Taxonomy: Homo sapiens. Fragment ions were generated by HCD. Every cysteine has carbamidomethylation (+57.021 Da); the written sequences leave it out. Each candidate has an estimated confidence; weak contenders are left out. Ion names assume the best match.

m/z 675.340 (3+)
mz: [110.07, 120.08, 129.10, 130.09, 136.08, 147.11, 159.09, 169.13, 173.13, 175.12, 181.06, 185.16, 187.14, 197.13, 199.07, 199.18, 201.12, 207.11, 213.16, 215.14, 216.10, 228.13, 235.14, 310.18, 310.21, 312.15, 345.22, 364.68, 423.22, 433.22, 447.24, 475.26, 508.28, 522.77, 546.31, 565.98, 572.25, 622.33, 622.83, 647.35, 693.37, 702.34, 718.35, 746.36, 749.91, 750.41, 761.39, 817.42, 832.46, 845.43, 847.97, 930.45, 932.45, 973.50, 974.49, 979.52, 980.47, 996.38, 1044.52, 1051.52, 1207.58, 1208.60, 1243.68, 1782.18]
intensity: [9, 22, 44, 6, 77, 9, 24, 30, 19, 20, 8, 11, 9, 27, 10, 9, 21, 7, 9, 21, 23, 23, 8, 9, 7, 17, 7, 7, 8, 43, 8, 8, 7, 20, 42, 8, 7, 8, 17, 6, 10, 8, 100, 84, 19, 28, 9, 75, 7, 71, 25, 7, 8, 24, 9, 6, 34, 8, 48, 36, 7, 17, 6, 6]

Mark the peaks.
ion	m/z
y1 +K	147.11
y2 +Y	310.18
y3 +H	447.24
y4 +V	546.31
y6 +GD	718.35
y7 +V	817.42
y8 +Y	980.47
y9 +A	1051.52
b6	746.36
b7 +V	845.43
b7++	423.22
b8 +Q	973.50
b9 +A	1044.52
b9++	522.77
b10 +Y	1207.58
y1-H2O	129.10
y1-NH3	130.09
b6-H2O++	364.68
b16-H2O++	930.45
TV-CO internal	173.13
TV internal	201.12
VQ internal	228.13
Imm-H	110.07
Imm-Y	136.08

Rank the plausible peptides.
[Carbamyl]-TNRMTVVQAYVGDVHYK, probability 99%

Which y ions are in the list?
y1, y2, y3, y4, y6, y7, y8 and y9.